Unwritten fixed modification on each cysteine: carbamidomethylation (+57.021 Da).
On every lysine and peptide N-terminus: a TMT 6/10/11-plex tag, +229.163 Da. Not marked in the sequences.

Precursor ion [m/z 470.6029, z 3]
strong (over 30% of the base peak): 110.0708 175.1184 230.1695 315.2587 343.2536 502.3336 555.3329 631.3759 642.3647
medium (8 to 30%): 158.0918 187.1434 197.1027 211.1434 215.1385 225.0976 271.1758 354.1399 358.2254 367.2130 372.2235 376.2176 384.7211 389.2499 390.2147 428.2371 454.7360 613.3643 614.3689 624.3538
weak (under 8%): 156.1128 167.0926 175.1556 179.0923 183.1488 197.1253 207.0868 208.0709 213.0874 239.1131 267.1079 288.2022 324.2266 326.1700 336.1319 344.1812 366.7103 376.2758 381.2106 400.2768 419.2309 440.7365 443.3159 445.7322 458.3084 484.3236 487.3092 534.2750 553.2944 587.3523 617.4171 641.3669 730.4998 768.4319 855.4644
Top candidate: IPDSHEITLR (prob. 99%)
Calculated monoisotopic mass: 1408.7877 Da; Error: -0.6 ppm; Matched intensity: 86%; Cleavages seen: 8 of 9; Protein: WD repeat-containing protein 70 (Wdr70, Q3TWF6); Residues: 173-182; Residues whose order the peaks leave open: P2-D3
Labelled peaks: 110.0708 -> immonium H, 158.0918 -> y1-NH3, 175.1184 -> y1, 187.1434 -> internal IT-CO, 197.1027 -> internal SH-CO, 207.0868 -> internal SH-H2O, 213.0874 -> internal PD, 215.1385 -> internal IT, 225.0976 -> internal SH, 230.1695 -> cleaved tag, 239.1131 -> internal HE-CO, 267.1079 -> internal HE, 271.1758 -> y2-NH3, 288.2022 -> y2, 315.2587 -> a1, 326.1700 -> internal EIT-H2O, 336.1319 -> internal SHE-H2O, 343.2536 -> b1, 344.1812 -> internal EIT, 354.1399 -> internal SHE, 372.2235 -> y3-NH3, 381.2106 -> b5-H2O++, 384.7211 -> y6++, 389.2499 -> y3, 390.2147 -> b5++, 419.2309 -> y7-H2O++, 428.2371 -> y7++, 445.7322 -> b6-H2O++, 454.7360 -> b6++, 484.3236 -> y4-H2O, 502.3336 -> y4, 534.2750 -> y9++, 555.3329 -> b3, 613.3643 -> y5-H2O, 614.3689 -> a4, 624.3538 -> b4-H2O, 631.3759 -> y5, 642.3647 -> b4, 768.4319 -> y6, 855.4644 -> y7

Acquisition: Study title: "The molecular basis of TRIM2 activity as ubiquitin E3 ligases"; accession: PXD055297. Organisms in this study: Homo sapiens and Mus musculus. Sample conditions: method: TMT isobaric labelling, high pH reversed-phase fractionation, nanoLC-MS/MS DDA; fraction: fraction 10. The proteins had been digested by trypsin. Ion dissociation was performed by HCD.